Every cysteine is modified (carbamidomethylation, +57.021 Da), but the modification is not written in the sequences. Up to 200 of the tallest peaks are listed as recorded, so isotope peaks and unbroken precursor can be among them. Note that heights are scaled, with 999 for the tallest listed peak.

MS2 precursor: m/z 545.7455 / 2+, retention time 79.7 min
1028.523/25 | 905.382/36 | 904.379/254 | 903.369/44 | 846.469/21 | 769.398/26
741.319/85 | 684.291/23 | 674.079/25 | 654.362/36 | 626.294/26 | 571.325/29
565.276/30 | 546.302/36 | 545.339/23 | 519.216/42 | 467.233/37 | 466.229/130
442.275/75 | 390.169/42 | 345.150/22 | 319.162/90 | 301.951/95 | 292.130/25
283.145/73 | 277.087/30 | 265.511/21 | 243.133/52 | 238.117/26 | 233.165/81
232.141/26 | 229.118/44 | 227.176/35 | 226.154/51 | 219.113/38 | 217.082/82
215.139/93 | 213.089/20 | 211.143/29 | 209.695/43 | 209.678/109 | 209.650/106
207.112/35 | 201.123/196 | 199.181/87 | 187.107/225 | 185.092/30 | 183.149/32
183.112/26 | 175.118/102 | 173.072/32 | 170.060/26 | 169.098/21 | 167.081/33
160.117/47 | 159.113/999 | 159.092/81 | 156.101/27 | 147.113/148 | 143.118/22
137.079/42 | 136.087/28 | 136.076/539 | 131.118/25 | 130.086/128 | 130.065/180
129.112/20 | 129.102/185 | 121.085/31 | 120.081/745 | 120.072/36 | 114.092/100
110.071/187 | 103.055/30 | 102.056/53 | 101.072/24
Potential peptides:
* SVYGW[Dioxidation]FGDK 0.90
PTMs: dioxidation on W5 | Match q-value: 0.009 | Order not shown by the fragments: S1-V2, G7-D8
Assigned peaks: imm(F) at 120.081, imm(F) 13C at 121.085, y_1-H2O at 129.102, y_1-NH3 at 130.086, imm(Y) at 136.076, imm(Y) 13C at 137.079, y_1 at 147.113, imm(W) at 159.092, a_2 at 159.113, a_2 13C at 160.117, b_2-H2O at 169.098, b_2 at 187.107, y_3 at 319.162, y_4 at 466.229, y_4 13C at 467.233, y_5 at 684.291, y_6 at 741.319, y_7 at 904.379, y_7 13C at 905.382

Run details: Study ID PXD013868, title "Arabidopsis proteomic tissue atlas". Organism: Arabidopsis thaliana. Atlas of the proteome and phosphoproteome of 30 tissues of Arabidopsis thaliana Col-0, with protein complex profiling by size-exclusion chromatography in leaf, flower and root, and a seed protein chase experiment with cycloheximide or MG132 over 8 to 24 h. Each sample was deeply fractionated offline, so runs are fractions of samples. Recorded for this sample: strain: Columbia-0; genotype: wild type. Protease for the digest: trypsin. The instrument was Q Exactive HF, and the fragmentation method was HCD.